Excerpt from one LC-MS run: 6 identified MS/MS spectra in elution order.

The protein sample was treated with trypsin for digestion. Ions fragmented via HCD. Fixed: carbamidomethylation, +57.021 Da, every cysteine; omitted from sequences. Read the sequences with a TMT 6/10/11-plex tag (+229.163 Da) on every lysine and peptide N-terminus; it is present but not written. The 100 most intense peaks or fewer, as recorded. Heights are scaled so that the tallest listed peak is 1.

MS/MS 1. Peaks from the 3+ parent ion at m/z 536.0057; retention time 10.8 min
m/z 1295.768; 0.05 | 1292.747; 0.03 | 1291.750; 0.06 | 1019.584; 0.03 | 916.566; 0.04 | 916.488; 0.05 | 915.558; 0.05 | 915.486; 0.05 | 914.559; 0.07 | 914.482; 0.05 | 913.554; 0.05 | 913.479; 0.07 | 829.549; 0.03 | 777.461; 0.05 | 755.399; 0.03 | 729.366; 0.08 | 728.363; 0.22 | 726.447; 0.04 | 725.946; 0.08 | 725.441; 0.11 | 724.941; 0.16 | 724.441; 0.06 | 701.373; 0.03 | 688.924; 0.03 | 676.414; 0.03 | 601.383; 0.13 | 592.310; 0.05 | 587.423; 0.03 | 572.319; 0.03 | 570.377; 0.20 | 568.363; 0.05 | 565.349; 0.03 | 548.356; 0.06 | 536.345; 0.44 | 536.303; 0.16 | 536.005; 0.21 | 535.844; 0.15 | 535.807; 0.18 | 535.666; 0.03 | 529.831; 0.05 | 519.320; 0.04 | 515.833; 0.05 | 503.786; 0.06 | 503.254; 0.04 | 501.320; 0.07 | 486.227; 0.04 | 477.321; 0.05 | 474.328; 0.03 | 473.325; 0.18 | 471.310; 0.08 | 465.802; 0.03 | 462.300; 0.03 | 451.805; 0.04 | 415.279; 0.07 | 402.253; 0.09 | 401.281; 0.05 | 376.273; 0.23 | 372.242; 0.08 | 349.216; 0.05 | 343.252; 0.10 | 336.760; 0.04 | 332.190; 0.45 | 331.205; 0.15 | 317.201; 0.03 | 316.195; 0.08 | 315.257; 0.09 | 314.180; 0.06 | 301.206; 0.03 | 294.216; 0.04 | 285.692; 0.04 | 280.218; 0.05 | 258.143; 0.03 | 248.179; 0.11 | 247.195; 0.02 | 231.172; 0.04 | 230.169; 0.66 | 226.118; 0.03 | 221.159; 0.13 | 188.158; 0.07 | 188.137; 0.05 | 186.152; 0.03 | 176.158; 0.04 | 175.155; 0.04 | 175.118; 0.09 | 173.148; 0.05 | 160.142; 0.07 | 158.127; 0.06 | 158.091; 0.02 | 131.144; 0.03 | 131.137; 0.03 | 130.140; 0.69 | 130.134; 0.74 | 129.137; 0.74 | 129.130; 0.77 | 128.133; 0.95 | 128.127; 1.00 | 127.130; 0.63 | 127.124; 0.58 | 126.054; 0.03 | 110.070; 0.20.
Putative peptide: KLETQATK - high, 90%
Precursor mass error: -7.3 ppm
Annotated peaks:
- 128.13: reporter
- 128.13: reporter
- 129.13: reporter
- 129.14: reporter
- 130.13: reporter
- 130.14: reporter
- 230.17: whole tag
- 127.13: reporter
- 127.12: reporter
- 376.27: y1
- 536.01: precursor+++
- 415.28: b3++
- 548.36: y3
- 529.83: b5++
- 777.46: y5
- 477.32: y2
- 294.22: b1++
- 231.17: whole tag 13C
- 465.80: b4++
- 565.35: b6++
- 676.41: y4
- 1019.58: y7
- 587.42: b1
- 131.14: reporter
- 829.55: b3
- 131.14: reporter

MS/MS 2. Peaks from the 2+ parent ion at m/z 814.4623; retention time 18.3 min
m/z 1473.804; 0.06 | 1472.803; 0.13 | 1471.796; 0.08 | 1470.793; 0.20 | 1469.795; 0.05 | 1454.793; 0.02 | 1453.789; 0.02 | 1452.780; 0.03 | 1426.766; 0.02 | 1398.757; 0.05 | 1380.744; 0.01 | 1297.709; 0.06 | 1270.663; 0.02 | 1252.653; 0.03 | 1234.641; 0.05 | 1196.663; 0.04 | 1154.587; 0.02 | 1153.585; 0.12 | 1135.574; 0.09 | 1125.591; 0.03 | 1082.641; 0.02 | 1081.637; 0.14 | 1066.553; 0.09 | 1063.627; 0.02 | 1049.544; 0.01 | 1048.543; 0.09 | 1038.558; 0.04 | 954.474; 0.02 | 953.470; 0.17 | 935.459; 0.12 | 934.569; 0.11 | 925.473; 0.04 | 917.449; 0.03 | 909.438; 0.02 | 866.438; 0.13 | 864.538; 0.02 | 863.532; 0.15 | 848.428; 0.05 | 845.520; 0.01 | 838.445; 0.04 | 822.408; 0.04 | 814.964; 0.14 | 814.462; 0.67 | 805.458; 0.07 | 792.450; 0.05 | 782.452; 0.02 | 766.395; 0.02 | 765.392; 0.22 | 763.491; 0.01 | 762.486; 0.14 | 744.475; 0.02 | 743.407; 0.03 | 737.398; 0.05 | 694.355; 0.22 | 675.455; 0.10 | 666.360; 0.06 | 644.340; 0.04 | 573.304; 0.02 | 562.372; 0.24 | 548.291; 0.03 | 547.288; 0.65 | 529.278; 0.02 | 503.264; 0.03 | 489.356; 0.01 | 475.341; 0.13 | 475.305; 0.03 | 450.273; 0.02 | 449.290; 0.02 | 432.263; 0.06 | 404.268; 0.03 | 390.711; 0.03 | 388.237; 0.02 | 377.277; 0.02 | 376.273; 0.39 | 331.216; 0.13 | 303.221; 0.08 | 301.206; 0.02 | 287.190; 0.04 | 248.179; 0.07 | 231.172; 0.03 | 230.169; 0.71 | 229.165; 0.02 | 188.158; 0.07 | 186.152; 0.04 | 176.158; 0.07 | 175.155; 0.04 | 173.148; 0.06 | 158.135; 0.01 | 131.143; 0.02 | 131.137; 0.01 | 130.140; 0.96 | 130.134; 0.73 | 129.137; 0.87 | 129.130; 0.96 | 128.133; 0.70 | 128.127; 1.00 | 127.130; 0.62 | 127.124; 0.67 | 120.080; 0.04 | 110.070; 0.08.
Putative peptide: TTDFATSLSVK - very high, 99%
Precursor mass error: -8.2 ppm
Annotated peaks:
- 128.13: reporter
- 130.14: reporter
- 129.13: reporter
- 129.14: reporter
- 130.13: reporter
- 230.17: whole tag
- 128.13: reporter
- 127.12: reporter
- 814.46: precursor++
- 547.29: b3
- 127.13: reporter
- 376.27: y1
- 562.37: y3
- 694.36: b4
- 765.39: b5
- 953.47: b7
- 863.53: y6
- 814.96: precursor++ 13C
- 762.49: y5
- 1081.64: y8
- 866.44: b6
- 331.22: b1
- 475.34: y2
- 935.46: b7-H2O
- 1153.59: b9
- 934.57: y7
- 675.46: y4
- 1066.55: b8
- 1048.54: b8-H2O
- 1135.57: b9-H2O
- 303.22: a1
- 805.46: precursor-H2O++
- 666.36: a4
- 1297.71: y10
- 432.26: b2
- 737.40: a5
- 848.43: b6-H2O
- 1234.64: b10-H2O
- 120.08: immonium F
- 1196.66: y9
- 925.47: a7
- 1038.56: a8
- 838.45: a6
- 548.29: b3 13C
- 1252.65: b10
- 231.17: whole tag 13C
- 404.27: a2
- 1125.59: a9
- 377.28: y1 13C
- 529.28: b3-H2O
- 131.14: reporter
- 954.47: b7 13C
- 1154.59: b9 13C
- 766.40: b5 13C
- 1082.64: y8 13C
- 744.48: y5-H2O
- 1063.63: y8-H2O
- 864.54: y6 13C
- 845.52: y6-H2O
- 131.14: reporter
- 1049.54: b8-H2O 13C
- 763.49: y5 13C

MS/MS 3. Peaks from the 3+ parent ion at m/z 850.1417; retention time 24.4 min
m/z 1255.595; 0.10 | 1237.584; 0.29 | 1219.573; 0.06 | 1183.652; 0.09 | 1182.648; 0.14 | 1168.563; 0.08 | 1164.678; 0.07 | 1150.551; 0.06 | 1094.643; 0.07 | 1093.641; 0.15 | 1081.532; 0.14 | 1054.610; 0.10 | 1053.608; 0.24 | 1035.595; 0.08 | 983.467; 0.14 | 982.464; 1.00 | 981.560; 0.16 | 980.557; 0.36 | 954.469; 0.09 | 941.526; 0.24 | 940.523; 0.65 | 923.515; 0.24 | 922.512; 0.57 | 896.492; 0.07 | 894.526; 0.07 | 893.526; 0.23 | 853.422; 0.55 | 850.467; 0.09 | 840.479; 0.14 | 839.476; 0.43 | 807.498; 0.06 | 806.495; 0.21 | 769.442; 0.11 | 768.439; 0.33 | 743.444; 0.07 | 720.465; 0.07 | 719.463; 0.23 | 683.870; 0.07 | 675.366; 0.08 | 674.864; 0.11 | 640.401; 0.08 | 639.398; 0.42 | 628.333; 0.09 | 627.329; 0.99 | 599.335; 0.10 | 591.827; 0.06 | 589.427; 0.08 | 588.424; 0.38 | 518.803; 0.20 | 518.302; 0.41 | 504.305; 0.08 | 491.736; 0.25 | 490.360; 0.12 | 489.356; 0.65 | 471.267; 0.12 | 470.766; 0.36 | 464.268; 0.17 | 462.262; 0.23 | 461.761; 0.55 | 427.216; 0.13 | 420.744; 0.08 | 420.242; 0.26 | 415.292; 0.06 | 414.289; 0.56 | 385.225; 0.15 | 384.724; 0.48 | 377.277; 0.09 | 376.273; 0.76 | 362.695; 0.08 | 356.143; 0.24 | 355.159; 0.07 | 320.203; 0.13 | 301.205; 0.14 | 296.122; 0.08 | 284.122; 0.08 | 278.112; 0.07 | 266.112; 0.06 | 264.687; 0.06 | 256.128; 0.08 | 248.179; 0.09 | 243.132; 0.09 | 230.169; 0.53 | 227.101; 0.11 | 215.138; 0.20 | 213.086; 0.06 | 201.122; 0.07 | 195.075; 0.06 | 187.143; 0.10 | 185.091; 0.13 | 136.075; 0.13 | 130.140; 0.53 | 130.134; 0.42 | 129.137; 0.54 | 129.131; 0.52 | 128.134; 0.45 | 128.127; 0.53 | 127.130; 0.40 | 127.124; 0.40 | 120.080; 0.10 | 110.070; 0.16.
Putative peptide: ALPQEATIETTAISSSMVIK - very high, 99%
Precursor mass error: -7.9 ppm
Annotated peaks:
- 376.27: y1
- 940.52: b7
- 489.36: y2
- 922.51: b7-H2O
- 414.29: b2
- 129.14: reporter
- 230.17: whole tag
- 128.13: reporter
- 130.14: reporter
- 129.13: reporter
- 128.13: reporter
- 839.48: b6
- 130.13: reporter
- 639.40: b4
- 127.13: reporter
- 127.12: reporter
- 588.42: y3
- 980.56: y7
- 768.44: b5
- 1053.61: b8
- 923.52: b7-H2O 13C
- 941.53: b7 13C
- 719.46: y4
- 893.53: y6
- 806.50: y5
- 981.56: y7 13C
- 1093.64: y8
- 1182.65: b9
- 301.21: b1
- 840.48: b6 13C
- 490.36: y2 13C
- 769.44: b5 13C
- 1054.61: b8 13C
- 377.28: y1 13C
- 1183.65: b9 13C
- 640.40: b4 13C
- 589.43: y3 13C
- 1035.60: b8-H2O
- 1094.64: y8 13C
- 355.16: PQE internal
- 894.53: y6 13C
- 720.47: y4 13C
- 1164.68: y9
- 807.50: y5 13C
- 415.29: b2 13C

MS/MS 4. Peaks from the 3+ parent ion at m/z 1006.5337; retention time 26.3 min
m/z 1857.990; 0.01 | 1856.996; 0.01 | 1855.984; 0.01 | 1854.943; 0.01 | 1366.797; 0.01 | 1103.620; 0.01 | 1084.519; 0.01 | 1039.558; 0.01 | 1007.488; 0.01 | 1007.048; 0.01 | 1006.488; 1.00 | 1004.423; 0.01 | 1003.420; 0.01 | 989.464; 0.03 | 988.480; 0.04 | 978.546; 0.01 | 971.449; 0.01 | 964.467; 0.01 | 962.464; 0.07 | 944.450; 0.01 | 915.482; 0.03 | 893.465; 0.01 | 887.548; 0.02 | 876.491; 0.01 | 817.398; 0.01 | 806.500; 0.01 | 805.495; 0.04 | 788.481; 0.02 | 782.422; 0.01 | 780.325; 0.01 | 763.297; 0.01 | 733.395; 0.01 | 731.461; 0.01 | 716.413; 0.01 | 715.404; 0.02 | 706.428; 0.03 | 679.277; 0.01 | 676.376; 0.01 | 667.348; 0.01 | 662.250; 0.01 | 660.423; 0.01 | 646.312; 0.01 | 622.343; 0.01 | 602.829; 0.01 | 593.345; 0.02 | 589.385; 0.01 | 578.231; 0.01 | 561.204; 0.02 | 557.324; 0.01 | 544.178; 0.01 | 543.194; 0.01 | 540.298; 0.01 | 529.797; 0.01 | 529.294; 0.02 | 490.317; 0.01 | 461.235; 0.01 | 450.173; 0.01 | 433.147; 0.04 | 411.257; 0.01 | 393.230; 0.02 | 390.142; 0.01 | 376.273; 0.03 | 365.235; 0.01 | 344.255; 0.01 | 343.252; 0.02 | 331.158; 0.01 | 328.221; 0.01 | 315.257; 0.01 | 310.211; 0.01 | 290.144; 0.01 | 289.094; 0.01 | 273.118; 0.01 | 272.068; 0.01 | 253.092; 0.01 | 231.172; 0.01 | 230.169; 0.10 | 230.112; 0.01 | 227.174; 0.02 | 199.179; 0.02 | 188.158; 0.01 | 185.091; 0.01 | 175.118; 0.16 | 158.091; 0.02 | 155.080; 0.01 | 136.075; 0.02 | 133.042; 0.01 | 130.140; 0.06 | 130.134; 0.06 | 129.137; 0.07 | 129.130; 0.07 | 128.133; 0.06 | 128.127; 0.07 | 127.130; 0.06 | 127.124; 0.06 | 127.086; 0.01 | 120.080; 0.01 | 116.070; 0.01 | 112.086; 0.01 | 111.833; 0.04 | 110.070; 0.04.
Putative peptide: IFVAAGVTDTGLTSSTEVYSIADNK - high, 90%
Precursor mass error: -7.2 ppm
Annotated peaks:
- 230.17: whole tag
- 129.14: reporter
- 129.13: reporter
- 128.13: reporter
- 130.13: reporter
- 128.13: reporter
- 127.12: reporter
- 130.14: reporter
- 127.13: reporter
- 376.27: y1
- 343.25: b1
- 788.48: b6
- 887.55: b7
- 136.08: immonium Y
- 676.38: y4
- 490.32: b2
- 120.08: immonium F
- 315.26: a1
- 731.46: b5
- 660.42: b4
- 231.17: whole tag 13C
- 1039.56: y7
- 344.26: b1 13C
- 589.39: b3
- 876.49: y6
- 1103.62: b9

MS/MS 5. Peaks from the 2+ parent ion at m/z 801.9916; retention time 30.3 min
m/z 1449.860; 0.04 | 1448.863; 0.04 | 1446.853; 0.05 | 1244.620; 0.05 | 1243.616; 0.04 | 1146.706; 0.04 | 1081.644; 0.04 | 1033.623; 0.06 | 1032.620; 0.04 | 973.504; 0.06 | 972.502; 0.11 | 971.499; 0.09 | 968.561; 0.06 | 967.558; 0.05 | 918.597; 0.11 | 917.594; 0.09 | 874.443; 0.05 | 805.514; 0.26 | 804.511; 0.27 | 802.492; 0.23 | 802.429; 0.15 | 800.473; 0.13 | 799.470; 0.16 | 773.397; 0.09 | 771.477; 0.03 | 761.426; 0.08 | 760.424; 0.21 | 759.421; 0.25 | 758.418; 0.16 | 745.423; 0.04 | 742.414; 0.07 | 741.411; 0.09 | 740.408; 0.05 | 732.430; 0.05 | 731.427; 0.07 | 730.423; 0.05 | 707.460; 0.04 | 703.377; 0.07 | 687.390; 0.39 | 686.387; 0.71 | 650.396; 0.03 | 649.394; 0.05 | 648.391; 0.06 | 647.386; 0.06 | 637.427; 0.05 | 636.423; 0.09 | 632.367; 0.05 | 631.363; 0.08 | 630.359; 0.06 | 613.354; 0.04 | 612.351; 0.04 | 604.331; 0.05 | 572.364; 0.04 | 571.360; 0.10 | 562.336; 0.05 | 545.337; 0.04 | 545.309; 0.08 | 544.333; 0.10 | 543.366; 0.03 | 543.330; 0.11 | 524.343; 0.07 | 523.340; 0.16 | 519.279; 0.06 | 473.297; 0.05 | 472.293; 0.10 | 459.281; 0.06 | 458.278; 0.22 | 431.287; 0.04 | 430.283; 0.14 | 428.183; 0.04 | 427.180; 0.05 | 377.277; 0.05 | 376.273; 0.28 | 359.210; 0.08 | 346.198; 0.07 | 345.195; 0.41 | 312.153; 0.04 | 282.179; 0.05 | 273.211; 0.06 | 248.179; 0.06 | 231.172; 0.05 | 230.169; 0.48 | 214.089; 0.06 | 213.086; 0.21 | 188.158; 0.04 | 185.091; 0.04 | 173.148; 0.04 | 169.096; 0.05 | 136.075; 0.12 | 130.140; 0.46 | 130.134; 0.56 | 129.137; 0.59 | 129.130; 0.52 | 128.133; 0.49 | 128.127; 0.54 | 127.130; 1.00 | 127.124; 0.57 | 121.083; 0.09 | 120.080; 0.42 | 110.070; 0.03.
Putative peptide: DIIDLPALFK - very high, 99%
Precursor mass error: -7.0 ppm
Annotated peaks:
- 127.13: reporter
- 686.39: b4
- 129.14: reporter
- 127.12: reporter
- 130.13: reporter
- 128.13: reporter
- 129.13: reporter
- 128.13: reporter
- 230.17: whole tag
- 130.14: reporter
- 120.08: immonium F
- 345.20: b1
- 687.39: b4 13C
- 376.27: y1
- 804.51: y5
- 805.51: y5 13C
- 458.28: b2
- 523.34: y2
- 799.47: b5
- 430.28: a2
- 800.47: b5 13C
- 571.36: b3
- 636.42: y3
- 917.59: y6
- 121.08: immonium F 13C
- 524.34: y2 13C
- 346.20: b1 13C
- 459.28: b2 13C
- 282.18: LPA internal
- 637.43: y3 13C
- 377.28: y1 13C
- 231.17: whole tag 13C
- 169.10: PA internal
- 967.56: b7
- 707.46: y4
- 572.36: b3 13C
- 1032.62: y7
- 431.29: a2 13C
- 543.37: a3
- 771.48: a5

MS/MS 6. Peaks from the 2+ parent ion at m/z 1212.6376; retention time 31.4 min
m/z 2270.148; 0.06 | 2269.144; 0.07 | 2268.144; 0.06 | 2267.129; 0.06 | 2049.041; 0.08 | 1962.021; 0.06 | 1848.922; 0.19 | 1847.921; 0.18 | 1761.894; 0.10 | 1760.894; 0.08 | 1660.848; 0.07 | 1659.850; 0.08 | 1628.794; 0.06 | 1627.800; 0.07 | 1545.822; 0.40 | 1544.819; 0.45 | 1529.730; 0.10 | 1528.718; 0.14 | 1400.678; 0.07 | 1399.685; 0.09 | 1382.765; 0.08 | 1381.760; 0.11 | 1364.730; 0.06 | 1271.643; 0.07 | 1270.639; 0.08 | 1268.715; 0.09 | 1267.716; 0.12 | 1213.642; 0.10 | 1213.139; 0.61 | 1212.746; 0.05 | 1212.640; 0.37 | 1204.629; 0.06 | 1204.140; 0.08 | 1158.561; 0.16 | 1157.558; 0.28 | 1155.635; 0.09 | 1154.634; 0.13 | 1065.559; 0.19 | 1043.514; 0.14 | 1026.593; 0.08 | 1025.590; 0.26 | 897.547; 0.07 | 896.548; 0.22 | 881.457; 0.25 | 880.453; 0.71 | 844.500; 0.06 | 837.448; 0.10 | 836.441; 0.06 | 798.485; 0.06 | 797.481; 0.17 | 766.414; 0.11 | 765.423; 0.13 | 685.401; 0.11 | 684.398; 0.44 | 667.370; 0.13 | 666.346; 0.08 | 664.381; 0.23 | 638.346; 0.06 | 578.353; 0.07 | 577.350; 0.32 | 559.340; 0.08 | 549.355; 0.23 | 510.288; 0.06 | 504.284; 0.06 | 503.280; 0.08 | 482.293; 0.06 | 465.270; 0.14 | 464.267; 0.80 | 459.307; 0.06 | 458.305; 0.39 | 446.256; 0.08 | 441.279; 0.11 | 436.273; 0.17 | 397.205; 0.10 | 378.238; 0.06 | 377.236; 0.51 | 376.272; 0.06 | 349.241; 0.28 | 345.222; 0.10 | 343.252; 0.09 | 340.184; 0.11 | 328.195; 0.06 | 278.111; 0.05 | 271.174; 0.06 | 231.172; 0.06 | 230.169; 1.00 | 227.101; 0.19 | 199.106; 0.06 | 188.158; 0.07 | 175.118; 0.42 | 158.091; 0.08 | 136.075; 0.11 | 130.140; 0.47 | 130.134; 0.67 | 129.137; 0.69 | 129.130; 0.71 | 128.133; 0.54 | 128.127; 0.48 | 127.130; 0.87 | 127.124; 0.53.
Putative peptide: FSISTDYNLEEVLPELGIR - very high, 99%
Precursor mass error: -7.4 ppm
Annotated peaks:
- 230.17: whole tag
- 127.13: reporter
- 464.27: b2
- 129.13: reporter
- 880.45: b6
- 129.14: reporter
- 130.13: reporter
- 1213.14: precursor++ 13C
- 128.13: reporter
- 127.12: reporter
- 377.24: b1
- 128.13: reporter
- 130.14: reporter
- 1544.82: y13
- 684.40: y6
- 175.12: y1
- 1545.82: y13 13C
- 458.31: y4
- 1212.64: precursor++
- 577.35: b3
- 349.24: a1
- 1157.56: b8
- 1025.59: y9
- 881.46: b6 13C
- 549.36: a3
- 664.38: b4
- 896.55: y8
- 227.10: PE internal
- 1848.92: y16 13C
- 1847.92: y16
- 797.48: y7
- 436.27: a2
- 1158.56: b8 13C
- 1528.72: b11
- 465.27: b2 13C
- 1043.51: b7
- 765.42: b5
- 667.37: y6-NH3
- 1154.63: y10
- 1267.72: y11
- 136.08: immonium Y
- 685.40: y6 13C
- 441.28: y4-NH3
- 1381.76: y12
- 340.18: LPE internal
- 397.21: PELG internal
- 1529.73: b11 13C
- 1213.64: precursor++ 13C2
- 1761.89: y15 13C
- 345.22: y3
- 1268.72: y11 13C
- 1399.69: b10
- 1155.64: y10 13C
- 1270.64: b9
- 559.34: b3-H2O
- 1382.77: y12 13C
- 1760.89: y15
- 1659.85: y14
- 1026.59: y9 13C
- 158.09: y1-NH3
- 446.26: b2-H2O
- 897.55: y8 13C
- 1660.85: y14 13C
- 1400.68: b10 13C
- 1627.80: b12
- 1271.64: b9 13C
- 578.35: b3 13C
- 231.17: whole tag 13C
- 328.20: y3-NH3
- 798.49: y7 13C
- 199.11: PE-CO internal
- 1628.79: b12 13C
- 510.29: PELGI internal
- 459.31: y4 13C
- 378.24: b1 13C
- 1364.73: y12-NH3
- 271.17: y2-NH3
- 278.11: YN internal